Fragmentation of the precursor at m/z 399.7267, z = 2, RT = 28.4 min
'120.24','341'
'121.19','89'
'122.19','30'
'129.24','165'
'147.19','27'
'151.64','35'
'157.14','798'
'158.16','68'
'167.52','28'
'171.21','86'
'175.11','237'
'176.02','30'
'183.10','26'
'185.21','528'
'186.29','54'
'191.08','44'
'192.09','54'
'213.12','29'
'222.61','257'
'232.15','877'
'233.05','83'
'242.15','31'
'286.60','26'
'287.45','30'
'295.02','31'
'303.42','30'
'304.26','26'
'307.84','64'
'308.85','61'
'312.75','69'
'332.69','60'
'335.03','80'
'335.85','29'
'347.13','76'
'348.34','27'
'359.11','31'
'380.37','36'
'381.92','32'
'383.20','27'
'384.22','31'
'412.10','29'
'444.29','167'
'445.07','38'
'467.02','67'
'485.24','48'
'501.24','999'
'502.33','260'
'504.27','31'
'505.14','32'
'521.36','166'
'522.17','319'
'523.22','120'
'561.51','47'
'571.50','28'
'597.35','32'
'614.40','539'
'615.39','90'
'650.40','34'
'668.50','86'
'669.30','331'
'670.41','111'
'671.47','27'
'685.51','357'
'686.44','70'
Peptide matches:
- IAIGPDGR (confidence 99%)
PTMs: none | Precursor error: -0.9 ppm | Cleavages seen: 7 of 7 | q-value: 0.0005 | Protein match: Exodeoxyribonuclease 7 small subunit (xseB, A0A1S1P5D5) | Residues: 71-78
Fragment assignments: 157.14 (a2) | 175.11 (y1) | 185.21 (b2) | 222.61 (y4 2+) | 232.15 (y2) | 347.13 (y3) | 444.29 (y4) | 501.24 (y5) | 502.33 (y5 isotope) | 597.35 (y6-NH3) | 614.40 (y6) | 615.39 (y6 isotope) | 685.51 (y7) | 686.44 (y7 isotope)

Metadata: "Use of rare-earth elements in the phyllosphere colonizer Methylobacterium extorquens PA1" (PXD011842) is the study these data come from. Organism: Methylorubrum extorquens PA1. Recorded for this sample: strain: PA1; material: bacterial cells. Digested with trypsin. Instrument: Orbitrap Fusion (fragmentation by HCD). Fragment m/z values are accurate only to about 0.5.